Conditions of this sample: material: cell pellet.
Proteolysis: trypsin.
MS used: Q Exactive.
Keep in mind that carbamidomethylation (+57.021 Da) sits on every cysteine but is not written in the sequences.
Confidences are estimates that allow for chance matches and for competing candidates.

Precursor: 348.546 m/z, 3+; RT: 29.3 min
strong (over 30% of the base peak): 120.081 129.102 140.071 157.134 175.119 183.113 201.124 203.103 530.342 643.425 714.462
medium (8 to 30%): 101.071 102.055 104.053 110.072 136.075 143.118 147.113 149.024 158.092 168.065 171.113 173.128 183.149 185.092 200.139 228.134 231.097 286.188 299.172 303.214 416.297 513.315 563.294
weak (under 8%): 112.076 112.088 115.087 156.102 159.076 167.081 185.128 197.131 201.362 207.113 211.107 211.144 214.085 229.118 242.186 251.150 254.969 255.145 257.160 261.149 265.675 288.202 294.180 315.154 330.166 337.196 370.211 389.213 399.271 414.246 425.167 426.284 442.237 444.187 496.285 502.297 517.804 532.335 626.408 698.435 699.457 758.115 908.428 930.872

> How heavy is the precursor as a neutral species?
1042.616 Da, i.e. (m/z − 1.00728) × 3.

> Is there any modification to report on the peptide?
No modifications to list.

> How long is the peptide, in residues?
Residues: 9.

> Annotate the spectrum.
imm(E) = 102.06, imm(R-NH3) = 112.09, internal VA-CO = 143.12, internal AL-CO = 157.13, y1-NH3 = 158.09, internal VA = 171.11, y1 = 175.12, internal AL = 185.13, y3-NH3²⁺ = 200.14, internal EV-CO = 201.12, a2 = 203.10, internal EV-H2O = 211.11, internal LN = 228.13, internal EV = 229.12, b2 = 231.10, internal IK = 242.19, y4-NH3²⁺ = 257.16, y4²⁺ = 265.68, y2-NH3 = 286.19, internal ALN = 299.17, y2 = 303.21, b3 = 330.17, y3-NH3 = 399.27, y3 = 416.30, y4-NH3 = 513.32, y4 = 530.34, y5 = 643.43, y6 = 714.46

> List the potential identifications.
TEVALNIKR
Estimated confidence: secure, 99%

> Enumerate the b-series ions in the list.
b2 and b3.

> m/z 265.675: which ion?
m/z 265.675 is identified as y4²⁺, representing the last 4 residues (NIKR), charge 2+.

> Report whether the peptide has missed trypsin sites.
1 in total, after K8.

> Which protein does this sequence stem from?
Small ribosomal subunit protein uS13 (rpsM, A0A0B7H2R0, Treponema phagedenis), residues 71 to 79; number of other genes with the same peptide: 2.